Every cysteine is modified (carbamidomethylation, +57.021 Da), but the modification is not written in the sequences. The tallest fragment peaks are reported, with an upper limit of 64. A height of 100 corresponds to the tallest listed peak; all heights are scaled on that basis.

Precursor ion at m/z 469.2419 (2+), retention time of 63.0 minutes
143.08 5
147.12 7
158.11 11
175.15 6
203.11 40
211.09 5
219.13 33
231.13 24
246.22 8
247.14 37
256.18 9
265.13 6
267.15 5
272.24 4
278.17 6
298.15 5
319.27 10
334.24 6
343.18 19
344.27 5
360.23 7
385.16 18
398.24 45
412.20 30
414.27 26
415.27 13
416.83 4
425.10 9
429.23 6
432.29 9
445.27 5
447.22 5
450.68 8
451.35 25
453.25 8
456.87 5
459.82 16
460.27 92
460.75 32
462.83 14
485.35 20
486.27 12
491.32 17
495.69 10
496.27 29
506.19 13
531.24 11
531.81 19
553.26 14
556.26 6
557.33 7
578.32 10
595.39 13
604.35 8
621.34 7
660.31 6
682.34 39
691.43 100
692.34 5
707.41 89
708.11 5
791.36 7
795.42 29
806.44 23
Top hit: AAIEFQMK 99%
Chemical formula: C42H68N10O12S; Theoretical neutral mass: 936.4739 Da; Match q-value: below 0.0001; Protein match: Tetratricopeptide repeat protein 30 (AB1Y20_000279, A0AB34K5E6); Measured neutral mass: 936.469 Da; Order not shown by the fragments: F5-Q6
Ion assignments:
mz,ion
147.12,y1
278.17,y2
553.26,y4
682.34,y5
795.42,y6
398.24,y6++
143.08,b2
256.18,b3
385.16,b4
660.31,b6
791.36,b7
460.27,prec-H2O++

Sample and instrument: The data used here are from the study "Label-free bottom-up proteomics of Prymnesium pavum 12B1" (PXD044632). The sample was prepared from Prymnesium parvum. Sample conditions: strain: 12B1; material: lyophilized cell pellet; extract: tryptic peptides (urea/SDS lysate). Digest: trypsin. Instrument used: Orbitrap Fusion. Fragmentation used: CID. Expect fragment mass errors of up to 0.5 m/z.